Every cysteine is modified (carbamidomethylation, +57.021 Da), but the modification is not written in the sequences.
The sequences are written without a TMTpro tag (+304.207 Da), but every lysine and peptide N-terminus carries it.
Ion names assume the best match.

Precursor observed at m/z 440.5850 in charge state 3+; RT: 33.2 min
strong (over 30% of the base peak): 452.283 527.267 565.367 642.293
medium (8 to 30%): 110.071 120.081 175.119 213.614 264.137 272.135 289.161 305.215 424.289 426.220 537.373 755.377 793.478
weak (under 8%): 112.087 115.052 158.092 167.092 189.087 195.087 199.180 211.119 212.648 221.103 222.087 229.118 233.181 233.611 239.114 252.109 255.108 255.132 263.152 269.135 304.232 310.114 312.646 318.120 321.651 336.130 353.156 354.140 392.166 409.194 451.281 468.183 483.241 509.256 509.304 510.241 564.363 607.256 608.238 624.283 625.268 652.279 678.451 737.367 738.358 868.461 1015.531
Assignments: [(175.119, "y(1)"), (289.161, "y(2)"), (426.220, "y(3)"), (213.614, "y(3) 2+"), (527.267, "y(4)"), (264.137, "y(4) 2+"), (642.293, "y(5)"), (321.651, "y(5) 2+"), (755.377, "y(6)"), (868.461, "y(7)"), (452.283, "b(1)"), (565.367, "b(2)"), (678.451, "b(3)"), (793.478, "b(4)"), (158.092, "y(1)-NH3"), (272.135, "y(2)-NH3"), (409.194, "y(3)-NH3"), (509.256, "y(4)-H2O"), (510.241, "y(4)-NH3"), (255.132, "y(4)-H2O 2+"), (624.283, "y(5)-H2O"), (625.268, "y(5)-NH3"), (312.646, "y(5)-H2O 2+"), (737.367, "y(6)-H2O"), (738.358, "y(6)-NH3"), (424.289, "a(1)"), (537.373, "a(2)"), (211.119, "int(TH-CO)"), (221.103, "int(TH-H2O)"), (229.118, "int(ID)"), (239.114, "int(TH)"), (252.109, "int(HN)"), (336.130, "int(DTH-H2O)"), (353.156, "int(THN)"), (354.140, "int(DTH)"), (468.183, "int(DTHN)"), (110.071, "imm(H)"), (112.087, "imm(R-NH3)"), (120.081, "imm(F)"), (305.215, "intact tag")]
Candidate: FLIDTHNR, 0.99
PTMs: only the fixed ones
Chemical formula: C53[13C]7H95N15[15N]2O16
Calculated mass: 1318.7318 Da
Precursor mass error: +1.0 ppm
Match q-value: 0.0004
Species: Homo sapiens
Observed mass: 1318.733 Da
Order not shown by the fragments: none

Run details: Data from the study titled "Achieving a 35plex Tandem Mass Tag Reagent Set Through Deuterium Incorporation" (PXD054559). The specimen is from Homo sapiens. The sample: material: cells. The protease here was trypsin. Fragmented by HCD.